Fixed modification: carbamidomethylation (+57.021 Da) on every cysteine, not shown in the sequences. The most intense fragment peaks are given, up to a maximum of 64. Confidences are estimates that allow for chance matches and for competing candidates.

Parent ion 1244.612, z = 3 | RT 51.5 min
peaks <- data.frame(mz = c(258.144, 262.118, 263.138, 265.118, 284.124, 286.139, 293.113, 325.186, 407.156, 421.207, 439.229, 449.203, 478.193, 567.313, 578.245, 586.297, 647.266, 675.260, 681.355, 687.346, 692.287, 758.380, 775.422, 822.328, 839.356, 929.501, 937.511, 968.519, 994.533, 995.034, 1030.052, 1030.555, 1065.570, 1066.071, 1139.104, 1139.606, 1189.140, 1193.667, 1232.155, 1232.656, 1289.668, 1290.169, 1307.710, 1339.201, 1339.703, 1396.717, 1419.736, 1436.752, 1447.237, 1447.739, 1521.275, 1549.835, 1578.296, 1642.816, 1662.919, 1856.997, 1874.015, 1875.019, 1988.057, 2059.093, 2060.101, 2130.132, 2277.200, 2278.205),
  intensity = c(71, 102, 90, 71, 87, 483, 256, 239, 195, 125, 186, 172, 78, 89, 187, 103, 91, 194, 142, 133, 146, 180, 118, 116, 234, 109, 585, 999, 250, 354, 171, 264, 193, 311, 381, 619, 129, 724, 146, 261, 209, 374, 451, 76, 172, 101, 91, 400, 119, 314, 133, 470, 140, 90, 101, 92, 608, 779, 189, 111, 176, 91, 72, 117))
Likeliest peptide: ADVYENFTDVDSVFAANPNIIENPKPIATFTYR
Certainty: firm
PTMs: none
Chemical formula: C170H251N41O54
Theoretical neutral mass: 3730.8155 Da
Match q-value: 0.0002
Source protein: Aspartokinase (Cthe_1375, A3DF78)
Protein's organism: Acetivibrio thermocellus
Matched peaks:
258.144,a3
262.118,NF internal
263.138,VY internal
265.118,TY internal
286.139,b3
293.113,YE internal
325.186,PNI internal
407.156,YEN internal
421.207,a4
439.229,y3
449.203,b4
478.193,NFTD internal
567.313,PNIIE internal
578.245,b5
586.297,y4
675.260,b6-NH3
681.355,PNIIEN internal
687.346,y5
692.287,b6
758.380,y6
775.422,y13^2+
822.328,b7-NH3
839.356,b7
937.511,y16^2+
968.519,y8
994.533,y17^2+
995.034,y17^2+ iso1
1030.052,y18^2+
1030.555,y18^2+ iso1
1065.570,y19^2+
1066.071,y19^2+ iso1
1139.104,y20^2+
1139.606,y20^2+ iso1
1193.667,y10
1232.155,y22^2+
1232.656,y22^2+ iso1
1289.668,y23^2+
1290.169,y23^2+ iso1
1307.710,y11
1339.201,y24^2+
1339.703,y24^2+ iso1
1396.717,y25^2+
1419.736,y12-NH3
1436.752,y12
1447.237,y26^2+
1447.739,y26^2+ iso1
1549.835,y13
1662.919,y14
1856.997,y16-NH3
1874.015,y16
1875.019,y16 iso1
1988.057,y17
2059.093,y18
2060.101,y18 iso1
2130.132,y19
2277.200,y20
2278.205,y20 iso1

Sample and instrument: enzyme=trypsin. Acquisition details: instrument Q Exactive, fragmentation HCD.